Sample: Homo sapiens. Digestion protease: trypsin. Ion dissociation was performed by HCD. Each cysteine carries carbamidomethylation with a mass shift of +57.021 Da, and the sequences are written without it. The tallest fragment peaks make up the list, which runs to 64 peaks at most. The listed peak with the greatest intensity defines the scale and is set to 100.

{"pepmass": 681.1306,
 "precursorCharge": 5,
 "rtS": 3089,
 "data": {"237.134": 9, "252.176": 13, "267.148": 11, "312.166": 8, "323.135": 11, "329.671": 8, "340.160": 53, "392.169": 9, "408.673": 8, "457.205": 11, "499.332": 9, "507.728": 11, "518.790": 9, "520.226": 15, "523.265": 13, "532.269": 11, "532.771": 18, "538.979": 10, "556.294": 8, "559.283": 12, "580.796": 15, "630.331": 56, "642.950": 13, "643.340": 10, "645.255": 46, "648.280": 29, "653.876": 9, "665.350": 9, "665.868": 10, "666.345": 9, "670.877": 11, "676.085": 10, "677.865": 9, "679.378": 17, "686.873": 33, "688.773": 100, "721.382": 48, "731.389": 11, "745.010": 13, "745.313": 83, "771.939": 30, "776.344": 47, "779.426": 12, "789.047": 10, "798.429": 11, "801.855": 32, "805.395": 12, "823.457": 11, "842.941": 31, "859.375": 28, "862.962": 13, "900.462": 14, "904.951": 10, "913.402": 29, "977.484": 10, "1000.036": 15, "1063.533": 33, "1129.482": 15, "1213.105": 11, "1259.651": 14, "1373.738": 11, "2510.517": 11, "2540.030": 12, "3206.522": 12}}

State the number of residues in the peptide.
30 residues.

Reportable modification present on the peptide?
Yes, deamidation on N17.

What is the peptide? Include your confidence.
VSIHSLGHMTPVLSPQN[Deamidated]LLSCDTHQQQGCR (95%)

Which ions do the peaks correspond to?
y11(2+)	688.773
y12(2+)	745.313
b12(2+)	630.331
b14-H2O(2+)	721.382
y6	776.344
y10(2+)	645.255
b13(2+)	686.873
b10	1063.533
y13(2+)	801.855
b16(2+)	842.941
y7	913.402
y5	648.280
y14(2+)	859.375
b11(2+)	580.796
y4	520.226
y9	1129.482
b12	1259.651
b17(2+)	900.462
b10-H2O(2+)	523.265
y8(2+)	507.728
b10(2+)	532.269
y7(2+)	457.205
b13-H2O(2+)	677.865
y3	392.169

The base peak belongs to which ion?
The signal at m/z 688.773 corresponds to y11(2+), namely the last 11 residues (SCDTHQQQGCR), charge 2+.